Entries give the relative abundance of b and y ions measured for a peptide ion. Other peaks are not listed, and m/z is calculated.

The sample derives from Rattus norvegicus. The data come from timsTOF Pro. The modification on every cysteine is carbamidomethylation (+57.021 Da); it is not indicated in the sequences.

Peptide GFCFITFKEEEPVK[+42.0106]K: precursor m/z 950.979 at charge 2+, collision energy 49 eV
[317.218] 54 <y2>; [365.128] 67 <b3>; [416.287] 35 <y3>; [512.196] 66 <b4>; [513.340] 65 <y4>; [625.280] 63 <b5>; [642.382] 37 <y5>; [726.328] 100 <b6>; [771.425] 35 <y6>; [873.396] 19 <b7>;
[900.467] 52 <y7>; [1028.562] 48 <y8>; [1130.534] 35 <b9>; [1175.631] 32 <y9>; [1259.577] 10 <b10>; [1276.678] 39 <y10>; [1388.619] 19 <b11>; [1389.762] 31 <y11>; [1696.861] 27 <y13>

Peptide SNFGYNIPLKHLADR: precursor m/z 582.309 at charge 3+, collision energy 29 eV
[202.082] 49 <b2>; [290.146] 53 <y2>; [349.151] 31 <b3>; [361.183] 34 <y3>; [474.267] 26 <y4>; [475.283] 47 <y8++>; [531.825] 4 <y9++>; [588.846] 28 <y10++>; [611.326] 36 <y5>; [670.378] 72 <y11++>;
[698.888] 100 <y12++>; [739.421] 16 <y6>; [772.423] 68 <y13++>; [796.362] 28 <b7>; [829.444] 41 <y14++>; [949.558] 41 <y8>; [1062.642] 16 <y9>; [1396.770] 12 <y12>

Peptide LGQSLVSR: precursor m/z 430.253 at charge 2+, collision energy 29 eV
[262.151] 37 <y2>; [299.171] 56 <b3>; [361.219] 8 <y3>; [474.303] 35 <y4>; [561.336] 100 <y5>; [689.394] 30 <y6>; [746.416] 97 <y7>

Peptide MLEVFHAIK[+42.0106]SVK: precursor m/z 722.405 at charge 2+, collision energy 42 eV
[245.132] 72 <b2>; [246.181] 88 <y2>; [333.213] 81 <y3>; [374.174] 72 <b3>; [473.243] 55 <b4>; [503.319] 100 <y4>; [616.403] 74 <y5>; [620.311] 94 <b5>; [687.440] 99 <y6>; [757.370] 64 <b6>;
[824.499] 100 <y7>; [828.407] 61 <b7>; [971.567] 71 <y8>; [1070.636] 67 <y9>; [1111.597] 70 <b9>; [1199.678] 74 <y10>

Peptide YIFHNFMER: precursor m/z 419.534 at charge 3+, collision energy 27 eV
[304.162] 69 <y2>; [417.190] 100 <y6++>; [490.724] 58 <y7++>; [547.266] 65 <y8++>; [582.270] 62 <y4>; [675.325] 49 <b5>; [696.313] 98 <y5>; [833.372] 48 <y6>

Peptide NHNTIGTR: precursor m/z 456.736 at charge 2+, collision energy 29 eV
[252.109] 36 <b2>; [333.188] 51 <y3>; [366.152] 25 <b3>; [446.272] 28 <y4>; [467.200] 35 <b4>; [547.320] 100 <y5>; [580.284] 30 <b5>; [637.305] 12 <b6>; [661.363] 63 <y6>; [738.353] 24 <b7>;
[798.422] 8 <y7>

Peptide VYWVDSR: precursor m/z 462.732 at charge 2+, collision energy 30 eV
[262.151] 16 <y2>; [263.139] 9 <b2>; [377.178] 18 <y3>; [476.246] 43 <y4>; [662.326] 100 <y5>; [663.314] 35 <b5>; [825.389] 24 <y6>

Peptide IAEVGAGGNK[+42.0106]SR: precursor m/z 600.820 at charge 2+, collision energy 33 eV
[314.171] 27 <b3>; [413.239] 10 <b4>; [432.257] 13 <y3>; [470.261] 2 <b5>; [541.298] 4 <b6>; [546.299] 6 <y4>; [598.320] 6 <b7>; [603.321] 19 <y5>; [655.341] 9 <b8>; [660.342] 45 <y6>;
[731.379] 18 <y7>; [788.401] 100 <y8>; [887.469] 42 <y9>; [939.489] 6 <b10>; [1016.512] 14 <y10>; [1087.549] 4 <y11>

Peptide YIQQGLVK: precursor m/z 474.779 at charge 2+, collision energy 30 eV
[277.155] 73 <b2>; [359.265] 73 <y3>; [405.213] 48 <b3>; [416.287] 54 <y4>; [533.272] 53 <b4>; [544.345] 54 <y5>; [672.404] 100 <y6>; [785.488] 39 <y7>; [802.446] 73 <b7>

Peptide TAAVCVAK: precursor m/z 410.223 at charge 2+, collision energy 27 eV
[317.218] 44 <y3>; [477.249] 96 <y4>; [576.317] 74 <y5>; [602.297] 25 <b6>; [647.354] 100 <y6>; [718.392] 30 <y7>

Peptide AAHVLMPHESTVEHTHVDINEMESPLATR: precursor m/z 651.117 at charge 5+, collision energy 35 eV
[280.140] 68 <b3>; [322.690] 48 <y6++>; [347.204] 36 <y3>; [379.209] 33 <b4>; [429.226] 40 <b8++>; [460.288] 22 <y4>; [492.293] 33 <b5>; [517.253] 24 <y9++>; [537.263] 100 <b10++>; [557.341] 39 <y5>;
[587.787] 22 <b11++>; [623.333] 31 <b6>; [637.322] 25 <b12++>; [644.373] 35 <y6>; [688.330] 29 <y12++>; [720.386] 21 <b7>; [773.415] 45 <y7>; [856.917] 34 <y15++>; [889.426] 45 <b16++>; [904.456] 47 <y8>;
[986.488] 22 <b9>; [1053.015] 40 <b19++>; [1110.037] 35 <b20++>; [1174.567] 28 <b11>

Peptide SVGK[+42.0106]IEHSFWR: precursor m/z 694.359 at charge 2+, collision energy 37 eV
[361.198] 82 <y2>; [414.235] 44 <b4>; [508.267] 60 <y3>; [527.319] 57 <b5>; [595.299] 100 <y4>; [732.358] 82 <y5>; [793.420] 69 <b7>; [861.400] 83 <y6>; [880.452] 49 <b8>; [974.484] 46 <y7>;
[1027.521] 11 <b9>; [1144.590] 85 <y8>; [1201.611] 10 <y9>

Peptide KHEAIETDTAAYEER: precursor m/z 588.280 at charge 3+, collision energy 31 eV
[304.162] 8 <y2>; [395.204] 32 <b3>; [433.204] 51 <y3>; [462.725] 93 <b8++>; [466.241] 36 <b4>; [513.249] 71 <b9++>; [548.767] 88 <b10++>; [579.325] 31 <b5>; [596.267] 48 <y4>; [649.299] 21 <y11++>;
[667.305] 99 <y5>; [708.367] 20 <b6>; [738.342] 100 <y6>; [809.415] 52 <b7>; [839.389] 43 <y7>; [924.442] 83 <b8>; [954.416] 31 <y8>; [1025.490] 39 <b9>; [1055.464] 30 <y9>; [1096.527] 8 <b10>;
[1184.507] 38 <y10>